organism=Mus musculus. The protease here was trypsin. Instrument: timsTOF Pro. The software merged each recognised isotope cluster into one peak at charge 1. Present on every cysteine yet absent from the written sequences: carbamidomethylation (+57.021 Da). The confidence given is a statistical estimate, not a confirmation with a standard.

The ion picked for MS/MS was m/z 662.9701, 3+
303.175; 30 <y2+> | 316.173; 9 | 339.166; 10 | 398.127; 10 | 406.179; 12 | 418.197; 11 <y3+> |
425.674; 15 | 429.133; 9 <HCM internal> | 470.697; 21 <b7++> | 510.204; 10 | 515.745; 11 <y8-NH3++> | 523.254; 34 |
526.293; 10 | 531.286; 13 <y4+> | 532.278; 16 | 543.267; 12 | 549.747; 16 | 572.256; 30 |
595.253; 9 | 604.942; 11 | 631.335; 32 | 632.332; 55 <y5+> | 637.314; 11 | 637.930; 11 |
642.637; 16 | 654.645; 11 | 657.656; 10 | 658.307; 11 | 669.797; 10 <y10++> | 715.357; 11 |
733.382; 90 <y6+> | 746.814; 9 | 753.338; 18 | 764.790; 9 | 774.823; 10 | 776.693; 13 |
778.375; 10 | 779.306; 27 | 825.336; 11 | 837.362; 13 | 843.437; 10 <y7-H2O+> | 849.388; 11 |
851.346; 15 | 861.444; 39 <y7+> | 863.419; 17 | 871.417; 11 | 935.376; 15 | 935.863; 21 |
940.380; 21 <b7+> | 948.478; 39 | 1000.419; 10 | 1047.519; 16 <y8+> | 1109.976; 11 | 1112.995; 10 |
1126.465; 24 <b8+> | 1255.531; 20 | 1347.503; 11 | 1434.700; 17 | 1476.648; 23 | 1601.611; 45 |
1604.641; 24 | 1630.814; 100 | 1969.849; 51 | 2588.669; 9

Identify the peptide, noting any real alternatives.
  NFHIHCMWQTTLDQR - 99%

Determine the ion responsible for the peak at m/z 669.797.
Peak at m/z 669.797, assigned y10++: the last 10 residues (CMWQTTLDQR), charge 2+.